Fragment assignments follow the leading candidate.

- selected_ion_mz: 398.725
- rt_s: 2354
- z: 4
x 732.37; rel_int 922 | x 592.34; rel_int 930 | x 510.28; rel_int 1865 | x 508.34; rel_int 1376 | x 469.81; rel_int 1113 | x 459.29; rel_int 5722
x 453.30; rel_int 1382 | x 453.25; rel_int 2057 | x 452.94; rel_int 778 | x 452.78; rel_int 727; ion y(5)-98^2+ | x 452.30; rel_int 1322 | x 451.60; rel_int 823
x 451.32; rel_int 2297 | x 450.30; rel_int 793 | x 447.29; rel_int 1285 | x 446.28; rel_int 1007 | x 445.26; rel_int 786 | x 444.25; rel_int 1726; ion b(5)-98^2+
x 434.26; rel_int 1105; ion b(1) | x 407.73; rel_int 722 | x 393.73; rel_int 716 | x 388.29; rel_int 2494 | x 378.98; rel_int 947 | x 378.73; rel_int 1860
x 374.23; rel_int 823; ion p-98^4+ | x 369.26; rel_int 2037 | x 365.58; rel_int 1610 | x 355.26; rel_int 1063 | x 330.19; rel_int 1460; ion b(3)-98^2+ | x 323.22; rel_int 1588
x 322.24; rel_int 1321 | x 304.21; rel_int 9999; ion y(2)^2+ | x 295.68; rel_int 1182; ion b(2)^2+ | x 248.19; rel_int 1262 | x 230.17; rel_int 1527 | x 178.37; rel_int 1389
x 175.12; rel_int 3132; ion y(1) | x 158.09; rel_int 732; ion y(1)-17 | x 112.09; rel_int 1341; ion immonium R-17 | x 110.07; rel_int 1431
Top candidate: [TMTpro]-ERS[Phospho]LDK[TMTpro]R (99%)
Mods: a TMTpro tag on the N-terminus, phosphorylation on S3 and a TMTpro tag on K6
Monoisotopic mass: 1590.8740 Da
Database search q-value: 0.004
Precursor neutral mass: 1590.871 Da
Stretches of unproven order: S3-D5

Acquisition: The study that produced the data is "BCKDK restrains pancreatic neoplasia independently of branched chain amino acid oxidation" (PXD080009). Sampled organism(s): Mus musculus. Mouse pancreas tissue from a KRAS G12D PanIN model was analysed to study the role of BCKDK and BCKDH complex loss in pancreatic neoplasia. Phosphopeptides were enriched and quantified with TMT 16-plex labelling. Experimental condition: material: pancreas tissue; extract: phosphopeptide enrichment (Fe-NTA). The enzyme used for digestion was trypsin. For these measurements the instrument was Orbitrap Fusion Lumos and fragmentation was done by HCD.